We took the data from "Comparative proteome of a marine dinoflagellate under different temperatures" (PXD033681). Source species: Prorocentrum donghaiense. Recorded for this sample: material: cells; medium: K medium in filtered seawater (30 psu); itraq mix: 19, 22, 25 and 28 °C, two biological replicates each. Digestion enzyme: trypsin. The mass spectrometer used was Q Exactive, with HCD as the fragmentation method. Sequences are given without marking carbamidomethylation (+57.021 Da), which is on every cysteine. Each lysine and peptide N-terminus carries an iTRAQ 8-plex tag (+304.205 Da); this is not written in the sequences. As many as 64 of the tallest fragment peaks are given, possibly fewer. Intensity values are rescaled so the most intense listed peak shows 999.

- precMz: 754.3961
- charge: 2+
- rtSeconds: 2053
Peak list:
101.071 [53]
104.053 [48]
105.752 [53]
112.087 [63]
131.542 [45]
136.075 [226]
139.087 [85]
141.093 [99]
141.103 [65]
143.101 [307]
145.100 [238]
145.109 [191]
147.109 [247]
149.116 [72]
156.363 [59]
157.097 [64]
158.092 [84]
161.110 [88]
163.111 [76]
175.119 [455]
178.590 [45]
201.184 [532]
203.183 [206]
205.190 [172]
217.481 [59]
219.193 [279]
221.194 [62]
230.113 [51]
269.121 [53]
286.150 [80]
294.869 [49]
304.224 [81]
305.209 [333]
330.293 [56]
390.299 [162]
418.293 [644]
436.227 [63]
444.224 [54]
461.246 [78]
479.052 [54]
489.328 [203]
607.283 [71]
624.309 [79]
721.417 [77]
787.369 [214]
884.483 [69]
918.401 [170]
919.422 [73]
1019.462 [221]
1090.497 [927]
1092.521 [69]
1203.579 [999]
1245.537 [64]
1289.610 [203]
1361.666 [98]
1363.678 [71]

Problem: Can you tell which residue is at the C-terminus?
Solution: Residue: arginine (R).

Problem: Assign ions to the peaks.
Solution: 175.12 = y1, 461.25 = y4, 624.31 = y5, 787.37 = y6, 918.40 = y7, 1019.46 = y8, 1090.50 = y9, 418.29 = b1, 489.33 = b2, 721.42 = b4, 884.48 = b5, 158.09 = y1-NH3, 286.15 = y2-NH3, 444.22 = y4-NH3, 607.28 = y5-NH3, 390.30 = a1, 230.11 = int(TQ), 101.07 = imm(Q), 104.05 = imm(M), 112.09 = imm(R-NH3), 136.08 = imm(Y)

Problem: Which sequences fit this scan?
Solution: IATMYYGTQR
Estimated confidence: near certain